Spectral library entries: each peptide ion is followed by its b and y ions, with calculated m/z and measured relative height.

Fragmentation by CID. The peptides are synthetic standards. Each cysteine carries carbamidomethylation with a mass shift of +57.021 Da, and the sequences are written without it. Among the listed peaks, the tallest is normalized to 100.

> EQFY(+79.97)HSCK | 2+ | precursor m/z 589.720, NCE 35
258.108 21 b2
307.143 10 y2
387.636 16 y5++
393.136 2 b5++
394.175 47 y3
405.177 5 b3
461.170 59 y6++
516.668 58 b7++
525.199 48 y7++
531.234 97 y4
648.207 14 b4
774.264 48 y5
785.265 20 b5
872.297 12 b6
921.332 100 y6
1032.328 42 b7
1049.391 9 y7

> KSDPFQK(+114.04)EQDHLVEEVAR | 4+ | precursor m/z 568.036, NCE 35
246.156 2 y2
288.145 3 b5++
331.161 13 b3
345.224 3 y3
352.174 2 b6++
428.214 2 b4
473.243 2 b7++
474.267 6 y4
476.764 3 y8++
485.560 3 b11+++
523.255 6 b12+++
534.278 2 y9++
537.764 2 b8++
556.278 5 b13+++
575.282 3 b5
598.307 4 y10++
599.292 3 b14+++
603.310 12 y5
614.643 2 y14+++
642.306 2 b15+++
646.994 100 y15+++
662.828 8 y11++
675.329 2 b16+++
685.336 4 y16+++
702.378 8 y6
703.341 5 b6
714.347 7 y17+++
727.837 5 b11++
783.897 7 y12++
784.379 11 b12++
815.462 1 y7
833.913 2 b13++
847.926 2 y13++

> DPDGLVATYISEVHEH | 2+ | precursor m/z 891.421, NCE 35
285.119 2 y2
328.114 2 b3
385.135 7 b4
422.178 12 y3
498.219 25 b5
521.247 11 y4
593.280 2 y10++
597.288 41 b6
642.815 3 y11++
650.289 17 y5
668.325 26 b7
699.357 2 y12++
727.867 20 y13++
737.321 49 y6
749.365 2 b14++
769.373 21 b8
785.381 13 y14++
813.886 6 b15++
833.907 100 y15++
850.405 47 y7
932.436 15 b9
1013.469 44 y8
1045.520 26 b10
1114.516 58 y9
1132.552 9 b11
1185.553 89 y10
1261.595 4 b12
1284.622 41 y11
1360.663 8 b13
1397.706 3 y12
1454.727 2 y13
1497.722 3 b14
1569.754 1 y14
1626.765 6 b15

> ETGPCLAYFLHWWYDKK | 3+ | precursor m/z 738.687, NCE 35
275.208 7 y2
385.172 2 b4
463.232 2 y6++
531.761 2 y7++
553.298 2 y4
588.303 4 y8++
645.303 1 b11++
661.838 96 y9++
729.324 13 b7
743.369 10 y10++
778.888 100 y11++
831.382 2 b13++
835.430 31 y12++
915.445 10 y13++
925.457 1 y6
963.972 15 y14++
970.427 2 b15++
992.482 33 y15++
1034.475 4 b16++

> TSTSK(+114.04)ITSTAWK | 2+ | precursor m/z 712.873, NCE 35
333.192 16 y2
377.167 1 b4
404.229 12 y3
505.277 16 y4
511.262 2 b9++
524.793 13 y8++
568.309 25 y9++
592.309 51 y5
619.305 100 b5
639.820 3 b11++
662.349 11 y11++
693.357 85 y6
732.389 25 b6
806.441 73 y7
833.436 19 b7
920.468 7 b8
1021.516 8 b9
1048.579 18 y8
1092.553 13 b10
1135.611 20 y9
1236.658 7 y10
1278.632 15 b11

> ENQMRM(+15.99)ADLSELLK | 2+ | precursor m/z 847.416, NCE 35
373.281 13 y3
589.356 13 y5
596.324 13 y10++
661.279 20 b11++
661.844 7 y11++
702.440 100 y6
717.821 13 b12++
725.873 13 y12++
774.363 13 b13++
782.895 67 y13++
806.328 100 b6
817.467 27 y7
877.365 7 b7
992.392 80 b8
1105.476 13 b9
1321.551 13 b11
1322.681 13 y11
1434.635 20 b12
1547.719 27 b13

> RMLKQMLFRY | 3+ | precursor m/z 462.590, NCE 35
182.081 23 y1
201.120 2 b3++
243.129 3 y3++
265.168 5 b4++
288.149 6 b2
299.671 6 y4++
329.197 21 b5++
338.182 16 y2
365.191 3 y5++
394.717 17 b6++
401.233 43 b3
429.221 18 y6++
451.259 26 b7++
485.251 64 y3
493.268 4 y7++
524.793 2 b8++
529.328 100 b4
549.810 2 y8++
598.335 66 y4
602.844 10 b9++
615.330 3 y9++
657.386 6 b5
729.375 64 y5
857.434 7 y6

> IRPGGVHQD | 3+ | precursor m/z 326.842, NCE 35
134.045 3 y1
135.600 2 b2++
212.637 3 b4++
241.148 12 b5++
249.619 4 y4++
262.103 6 y2
270.192 32 b2
278.130 5 y5++
290.682 3 b6++
306.640 1 y6++
355.167 100 y7++
359.211 16 b7++
367.245 2 b3
399.162 9 y3
423.241 26 b8++
424.267 19 b4
433.217 55 y8++
481.288 24 b5
498.231 4 y4
555.252 4 y5
580.357 2 b6
612.274 2 y6

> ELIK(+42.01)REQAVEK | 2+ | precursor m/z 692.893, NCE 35
243.134 4 b2
276.155 19 y2
375.224 13 y3
406.237 1 b6++
446.261 14 y4
470.267 3 b7++
505.785 15 b8++
515.288 7 y8++
526.324 1 b4
555.319 4 b9++
571.830 15 y9++
574.320 12 y5
619.841 3 b10++
628.372 38 y10++
682.425 8 b5
703.362 6 y6
811.467 21 b6
859.463 14 y7
939.526 27 b7
1010.563 35 b8
1029.569 12 y8
1109.631 100 b9
1142.653 6 y9
1238.674 56 b10
1255.737 1 y10

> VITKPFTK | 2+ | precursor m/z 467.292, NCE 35
147.113 1 y1
213.160 17 b2
314.207 3 b3
361.216 20 y6++
417.758 18 y7++
492.282 18 y4
620.377 8 y5
686.424 2 b6
721.424 100 y6
787.471 5 b7
834.508 3 y7

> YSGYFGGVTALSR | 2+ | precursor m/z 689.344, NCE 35
251.103 7 b2
262.151 9 y2
308.124 10 b3
323.698 1 y6++
375.235 11 y3
380.719 1 y8++
446.272 15 y4
454.253 5 y9++
471.187 20 b4
535.785 2 y10++
547.320 43 y5
564.296 10 y11++
607.812 8 y12++
618.256 100 b5
646.388 22 y6
675.277 9 b6
703.410 27 y7
732.299 6 b7
760.431 88 y8
831.367 14 b8
907.500 77 y9
932.415 5 b9
1003.452 7 b10
1070.563 7 y10
1116.536 6 b11
1127.584 18 y11
1203.568 1 b12
1214.616 3 y12

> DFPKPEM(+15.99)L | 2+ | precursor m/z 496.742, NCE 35
263.103 36 b2
279.137 2 y2
360.155 1 b3
365.694 100 y6++
431.194 10 b7++
439.228 3 y7++
488.250 2 b4
505.233 8 y4
633.328 4 y5
714.346 3 b6
730.380 86 y6
861.381 9 b7

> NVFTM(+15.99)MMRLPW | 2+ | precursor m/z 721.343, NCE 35
214.119 1 b2
302.150 50 y2
361.187 6 b3
415.234 15 y3
462.235 3 b4
490.729 2 y7++
514.230 2 b8++
541.253 1 y8++
570.772 3 b9++
571.335 13 y4
614.787 23 y9++
619.298 13 b10++
664.322 3 y10++
702.376 12 y5
740.311 3 b6
871.351 5 b7
980.451 9 y7
1027.452 26 b8
1081.499 15 y8
1140.536 100 b9
1228.568 15 y9
1237.589 2 b10